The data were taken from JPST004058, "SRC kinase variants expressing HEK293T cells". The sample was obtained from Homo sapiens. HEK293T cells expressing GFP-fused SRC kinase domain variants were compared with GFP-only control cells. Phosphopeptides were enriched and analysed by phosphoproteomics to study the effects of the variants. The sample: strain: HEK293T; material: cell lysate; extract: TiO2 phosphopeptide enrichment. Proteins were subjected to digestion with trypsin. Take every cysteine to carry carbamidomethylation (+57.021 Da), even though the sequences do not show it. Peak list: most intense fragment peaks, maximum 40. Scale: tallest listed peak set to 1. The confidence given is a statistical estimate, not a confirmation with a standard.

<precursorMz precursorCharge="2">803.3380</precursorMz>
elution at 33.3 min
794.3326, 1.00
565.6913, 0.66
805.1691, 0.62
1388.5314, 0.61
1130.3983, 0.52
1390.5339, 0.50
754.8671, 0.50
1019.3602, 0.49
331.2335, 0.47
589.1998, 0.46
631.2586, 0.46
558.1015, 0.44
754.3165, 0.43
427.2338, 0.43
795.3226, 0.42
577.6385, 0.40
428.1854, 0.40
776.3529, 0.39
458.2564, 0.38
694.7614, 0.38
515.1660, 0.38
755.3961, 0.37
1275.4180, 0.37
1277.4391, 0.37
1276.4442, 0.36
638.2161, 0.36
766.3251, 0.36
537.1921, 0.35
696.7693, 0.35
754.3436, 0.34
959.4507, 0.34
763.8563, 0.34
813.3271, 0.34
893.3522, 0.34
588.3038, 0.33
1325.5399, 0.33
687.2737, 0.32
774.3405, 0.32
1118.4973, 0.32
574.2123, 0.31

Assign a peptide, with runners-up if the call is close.
KSEIEY[Phospho]Y[Phospho]AMLAK [0.99]

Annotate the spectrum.
331.2335 -> y3, 776.3529 -> y6, 1019.3602 -> y7, 631.2586 -> y9²⁺, 1390.5339 -> y10, 458.2564 -> b4, 537.1921 -> b7²⁺, 1275.4180 -> b9, 638.2161 -> b9²⁺, 1388.5314 -> b10, 694.7614 -> b10²⁺, 1130.3983 -> y8-H2O, 687.2737 -> y10-NH3²⁺, 754.3436 -> prec-H3PO4²⁺, 794.3326 -> prec-H2O²⁺, 558.1015 -> int. Y[Phospho]Y[Phospho]A

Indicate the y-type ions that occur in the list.
y3, y6, y7, y9 and y10.

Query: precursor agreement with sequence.
Compared with the calculated m/z (803.3372), the error amounts to +1.0 ppm.